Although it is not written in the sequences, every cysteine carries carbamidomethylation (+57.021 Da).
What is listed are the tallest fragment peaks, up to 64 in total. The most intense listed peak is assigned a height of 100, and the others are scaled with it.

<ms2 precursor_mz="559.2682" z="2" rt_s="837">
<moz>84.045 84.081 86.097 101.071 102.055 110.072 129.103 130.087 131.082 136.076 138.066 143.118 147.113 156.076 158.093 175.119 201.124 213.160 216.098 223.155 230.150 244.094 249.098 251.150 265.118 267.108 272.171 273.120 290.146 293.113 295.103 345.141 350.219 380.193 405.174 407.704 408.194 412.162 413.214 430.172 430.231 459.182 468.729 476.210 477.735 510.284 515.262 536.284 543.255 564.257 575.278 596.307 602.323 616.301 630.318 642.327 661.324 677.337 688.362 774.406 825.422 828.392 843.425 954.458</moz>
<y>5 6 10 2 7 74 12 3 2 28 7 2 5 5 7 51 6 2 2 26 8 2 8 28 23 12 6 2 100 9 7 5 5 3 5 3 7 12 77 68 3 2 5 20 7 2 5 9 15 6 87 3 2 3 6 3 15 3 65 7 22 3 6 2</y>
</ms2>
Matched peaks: [(175.119, "y(1) +R"), (290.146, "y(2) +D"), (405.174, "y(3) +D"), (476.210, "y(4) +A"), (575.278, "y(5) +V"), (688.362, "y(6) +I"), (825.422, "y(7) +H"), (413.214, "y(7)^2+"), (954.458, "y(8) +E"), (477.735, "y(8)^2+"), (293.113, "b(2) +YE"), (430.172, "b(3) +H"), (543.255, "b(4) +I"), (642.327, "b(5) +V"), (828.392, "b(7) +AD"), (158.093, "y(1)-NH3"), (273.120, "y(2)-NH3"), (459.182, "y(4)-NH3"), (468.729, "y(8)-H2O^2+"), (412.162, "b(3)-H2O"), (265.118, "a(2)"), (515.262, "a(4)"), (213.160, "internal IV"), (223.155, "internal HI-CO"), (249.098, "internal EH-H2O"), (251.150, "internal HI"), (267.108, "internal EH"), (350.219, "internal HIV"), (380.193, "internal EHI"), (84.045, "imm(E-H2O)"), (86.097, "imm(L/I)"), (102.055, "imm(E)"), (110.072, "imm(H)"), (136.076, "imm(Y)")]
Leading candidate: YEHIVADDR
Certainty: very strong, 99%
Formula: C48H72N14O17 | Theoretical neutral mass: 1116.5200 Da | Mass error: +1.7 ppm | Share of listed intensity explained: 84% | Bond coverage: 8 of 8 | Protein: Lanosterol synthase (LSS, P48449) | Position in protein: 320-328

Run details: The sample derives from Homo sapiens. Sample details: run type: fraction series; strain: Hep3B; material: cells; health: hepatocellular carcinoma; method: Q Exactive, data-dependent LC-MS/MS; fraction: fraction 15. Fragmentation type: HCD.